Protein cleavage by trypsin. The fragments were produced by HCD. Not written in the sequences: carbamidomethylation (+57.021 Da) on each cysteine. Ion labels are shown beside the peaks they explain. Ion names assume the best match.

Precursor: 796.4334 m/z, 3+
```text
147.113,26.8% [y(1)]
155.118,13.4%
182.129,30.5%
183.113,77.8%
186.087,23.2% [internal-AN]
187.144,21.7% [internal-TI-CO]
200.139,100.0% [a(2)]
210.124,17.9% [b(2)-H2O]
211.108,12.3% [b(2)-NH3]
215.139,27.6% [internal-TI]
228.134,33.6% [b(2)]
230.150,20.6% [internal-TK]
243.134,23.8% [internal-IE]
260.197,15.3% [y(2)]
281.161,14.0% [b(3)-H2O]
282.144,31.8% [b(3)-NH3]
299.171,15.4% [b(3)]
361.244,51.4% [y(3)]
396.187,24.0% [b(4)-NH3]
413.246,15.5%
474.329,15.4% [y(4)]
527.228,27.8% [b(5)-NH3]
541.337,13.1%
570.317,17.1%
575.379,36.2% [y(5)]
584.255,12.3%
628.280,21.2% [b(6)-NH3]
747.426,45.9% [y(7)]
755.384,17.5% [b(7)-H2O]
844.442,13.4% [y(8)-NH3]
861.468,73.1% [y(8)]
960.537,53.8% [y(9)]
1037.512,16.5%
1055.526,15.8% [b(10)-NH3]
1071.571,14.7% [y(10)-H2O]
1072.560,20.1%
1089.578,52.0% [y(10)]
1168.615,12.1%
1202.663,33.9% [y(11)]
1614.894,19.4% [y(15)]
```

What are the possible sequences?
* QVANMTKPTTIIEVNGDTITIK (0.99)